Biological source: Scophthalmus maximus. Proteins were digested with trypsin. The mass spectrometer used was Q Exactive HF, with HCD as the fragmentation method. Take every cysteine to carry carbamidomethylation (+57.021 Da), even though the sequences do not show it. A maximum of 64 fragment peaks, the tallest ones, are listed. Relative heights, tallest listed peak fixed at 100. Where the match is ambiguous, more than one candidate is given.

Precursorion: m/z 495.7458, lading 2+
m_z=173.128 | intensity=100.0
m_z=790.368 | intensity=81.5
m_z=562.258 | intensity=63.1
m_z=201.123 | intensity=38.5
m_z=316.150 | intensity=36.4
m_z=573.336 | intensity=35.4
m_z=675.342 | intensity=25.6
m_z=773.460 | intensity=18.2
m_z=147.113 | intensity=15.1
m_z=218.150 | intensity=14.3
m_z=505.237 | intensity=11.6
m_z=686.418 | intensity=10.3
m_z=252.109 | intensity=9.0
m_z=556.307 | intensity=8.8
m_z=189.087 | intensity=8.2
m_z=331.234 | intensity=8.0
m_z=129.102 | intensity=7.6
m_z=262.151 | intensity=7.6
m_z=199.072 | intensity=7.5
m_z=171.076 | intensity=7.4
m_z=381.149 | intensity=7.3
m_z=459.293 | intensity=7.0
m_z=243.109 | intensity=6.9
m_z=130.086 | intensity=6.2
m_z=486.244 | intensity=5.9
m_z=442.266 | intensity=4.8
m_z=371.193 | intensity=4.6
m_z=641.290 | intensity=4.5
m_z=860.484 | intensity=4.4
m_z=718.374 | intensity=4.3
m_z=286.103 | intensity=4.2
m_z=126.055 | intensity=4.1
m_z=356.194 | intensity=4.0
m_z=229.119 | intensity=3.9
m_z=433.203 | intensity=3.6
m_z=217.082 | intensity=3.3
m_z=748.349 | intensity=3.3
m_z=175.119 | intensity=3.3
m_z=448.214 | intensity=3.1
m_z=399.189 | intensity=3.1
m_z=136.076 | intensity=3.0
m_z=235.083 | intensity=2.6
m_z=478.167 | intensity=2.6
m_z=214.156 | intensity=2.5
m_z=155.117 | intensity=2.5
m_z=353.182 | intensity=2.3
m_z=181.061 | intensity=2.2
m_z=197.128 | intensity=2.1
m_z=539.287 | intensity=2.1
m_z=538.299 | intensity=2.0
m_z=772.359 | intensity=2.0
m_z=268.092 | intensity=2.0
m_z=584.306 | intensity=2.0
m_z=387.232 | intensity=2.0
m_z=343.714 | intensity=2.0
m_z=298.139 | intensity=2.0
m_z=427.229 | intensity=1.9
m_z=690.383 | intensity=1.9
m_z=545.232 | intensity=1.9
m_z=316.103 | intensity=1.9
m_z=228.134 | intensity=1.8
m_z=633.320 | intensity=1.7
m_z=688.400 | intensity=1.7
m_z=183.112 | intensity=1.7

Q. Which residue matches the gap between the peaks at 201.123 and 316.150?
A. Delta = 115.027; match: aspartate (D) (residue mass 115.027).

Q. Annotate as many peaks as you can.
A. y1 (175.12) | y2 (262.15) | y4 (448.21) | y5 (505.24) | y6 (562.26) | y7 (675.34) | y8 (790.37) | b2 (201.12) | b3 (316.15) | y6-NH3 (545.23) | y8-H2O (772.36) | b2-H2O (183.11) | b3-H2O (298.14) | a2 (173.13) | internal ES-CO (189.09) | internal ES-H2O (199.07) | internal ES (217.08) | internal LGG (228.13) | internal ID (229.12)

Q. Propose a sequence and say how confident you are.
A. {"SIDLGGGESR": "99%"}

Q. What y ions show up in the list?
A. y1, y2, y4, y5, y6, y7 and y8.

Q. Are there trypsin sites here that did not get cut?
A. None present.